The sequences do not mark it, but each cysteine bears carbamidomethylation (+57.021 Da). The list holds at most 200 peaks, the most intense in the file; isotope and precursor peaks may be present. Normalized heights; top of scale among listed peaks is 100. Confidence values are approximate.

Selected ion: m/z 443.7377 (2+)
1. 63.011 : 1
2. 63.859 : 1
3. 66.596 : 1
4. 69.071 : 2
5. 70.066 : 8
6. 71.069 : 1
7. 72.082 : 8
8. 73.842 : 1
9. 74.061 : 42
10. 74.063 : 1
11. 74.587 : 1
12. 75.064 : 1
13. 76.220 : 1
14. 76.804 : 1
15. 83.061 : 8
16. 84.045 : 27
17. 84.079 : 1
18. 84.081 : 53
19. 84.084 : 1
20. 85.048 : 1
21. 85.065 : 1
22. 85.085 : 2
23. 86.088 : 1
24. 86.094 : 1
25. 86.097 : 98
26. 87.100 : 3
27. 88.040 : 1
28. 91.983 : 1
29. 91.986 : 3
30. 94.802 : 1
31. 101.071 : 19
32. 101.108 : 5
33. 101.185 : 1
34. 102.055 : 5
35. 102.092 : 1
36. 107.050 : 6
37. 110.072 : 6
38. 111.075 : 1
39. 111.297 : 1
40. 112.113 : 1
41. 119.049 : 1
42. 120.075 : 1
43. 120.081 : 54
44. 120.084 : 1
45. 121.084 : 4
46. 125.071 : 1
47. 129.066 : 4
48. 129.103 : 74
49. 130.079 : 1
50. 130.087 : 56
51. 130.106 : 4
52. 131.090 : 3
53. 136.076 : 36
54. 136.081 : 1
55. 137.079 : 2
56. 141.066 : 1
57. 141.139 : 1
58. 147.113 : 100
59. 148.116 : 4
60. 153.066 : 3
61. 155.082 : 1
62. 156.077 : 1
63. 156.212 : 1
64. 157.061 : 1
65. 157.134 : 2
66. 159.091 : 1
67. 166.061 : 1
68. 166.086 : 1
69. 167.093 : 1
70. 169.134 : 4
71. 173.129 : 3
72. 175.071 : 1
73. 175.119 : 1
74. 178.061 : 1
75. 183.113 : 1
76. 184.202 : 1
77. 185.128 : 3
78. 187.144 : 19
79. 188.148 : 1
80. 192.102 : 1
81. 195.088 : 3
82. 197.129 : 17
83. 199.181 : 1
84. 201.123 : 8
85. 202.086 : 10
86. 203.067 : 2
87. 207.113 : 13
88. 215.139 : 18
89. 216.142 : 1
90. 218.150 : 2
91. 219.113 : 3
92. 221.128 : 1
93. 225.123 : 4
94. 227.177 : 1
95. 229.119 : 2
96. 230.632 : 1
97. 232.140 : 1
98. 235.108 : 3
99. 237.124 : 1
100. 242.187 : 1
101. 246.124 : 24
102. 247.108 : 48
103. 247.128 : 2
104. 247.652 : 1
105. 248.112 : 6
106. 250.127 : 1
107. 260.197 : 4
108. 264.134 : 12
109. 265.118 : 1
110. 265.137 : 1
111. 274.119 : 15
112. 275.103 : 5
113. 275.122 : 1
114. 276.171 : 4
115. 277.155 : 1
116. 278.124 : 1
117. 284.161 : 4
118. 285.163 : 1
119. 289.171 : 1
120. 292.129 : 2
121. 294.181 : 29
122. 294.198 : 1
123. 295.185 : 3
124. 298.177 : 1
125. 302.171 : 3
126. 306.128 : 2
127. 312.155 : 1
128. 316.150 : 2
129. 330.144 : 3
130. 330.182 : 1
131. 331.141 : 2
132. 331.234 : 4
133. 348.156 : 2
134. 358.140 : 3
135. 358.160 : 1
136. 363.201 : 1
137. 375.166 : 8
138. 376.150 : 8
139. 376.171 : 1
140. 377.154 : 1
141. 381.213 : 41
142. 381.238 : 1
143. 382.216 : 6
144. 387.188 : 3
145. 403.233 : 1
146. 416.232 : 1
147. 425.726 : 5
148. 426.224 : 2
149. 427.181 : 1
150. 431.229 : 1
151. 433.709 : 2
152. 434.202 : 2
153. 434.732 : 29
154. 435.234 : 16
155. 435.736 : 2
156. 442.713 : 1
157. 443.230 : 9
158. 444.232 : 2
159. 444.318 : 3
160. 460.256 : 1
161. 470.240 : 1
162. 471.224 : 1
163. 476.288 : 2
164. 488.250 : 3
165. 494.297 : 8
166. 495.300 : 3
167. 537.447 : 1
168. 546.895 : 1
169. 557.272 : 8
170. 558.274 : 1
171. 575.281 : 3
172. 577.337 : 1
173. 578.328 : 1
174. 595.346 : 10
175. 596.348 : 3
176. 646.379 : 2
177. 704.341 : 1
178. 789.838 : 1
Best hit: QYTLSFK
Estimated confidence: high, 98%
Theoretical neutral mass: 885.4596 Da
Bonds covered: 5 of 6
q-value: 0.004
Observed mass: 885.461 Da
Annotation: y1 147.113, y2 294.181, y3 381.213, y4 494.297, y4^2+ 247.652, y5 595.346, y5^2+ 298.177, b2 292.129, y1-H2O 129.103, y1-NH3 130.087, y2-H2O 276.171, y2-NH3 277.155, y3-H2O 363.201, y4-H2O 476.288, y5-H2O 577.337, y5-H2O^2+ 289.171, b2-H2O 274.119, b2-NH3 275.103, b3-H2O 375.166, b3-NH3 376.150, b4-H2O 488.250, b5-H2O 575.281, a1 101.071, a2 264.134, p-H2O^2+ 434.732, internal LS-CO 173.129, internal LS-H2O 183.113, internal TL-CO 187.144, internal TL-H2O 197.129, internal LS 201.123, internal SF-CO 207.113, internal TL 215.139, internal SF 235.108, internal YT-CO 237.124, internal YT-H2O 247.108, internal YT 265.118, internal TLS-H2O 284.161, internal TLS 302.171, Imm-T 74.061, Imm-Q-NH3 84.045, Imm-K-NH3 84.081, Imm-L/I 86.097, Imm-K 101.108, Imm-F 120.081, Imm-Y 136.076, Imm-T 13C 75.064, Imm-L/I 13C 87.100, Imm-F 13C 121.084, y1-H2O 13C 130.106, y1-NH3 13C 131.090, Imm-Y 13C 137.079, y1 13C 148.116, internal TL-CO 13C 188.148, internal TL 13C 216.142, internal YT-H2O 13C 248.112, a2 13C 265.137, b2-H2O 13C 275.122, internal TLS-H2O 13C 285.163, y2 13C 295.185, b3-H2O 13C 376.171, b3-NH3 13C 377.154, y3 13C 382.216, p-H2O^2+ 13C 435.234, p-H2O^2+ 13C2 435.736, y4 13C 495.300, y5 13C 596.348

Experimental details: Experimental condition: organism: Vibrio anguillarum. The protease here was trypsin. How were the spectra acquired? On Q Exactive, using HCD.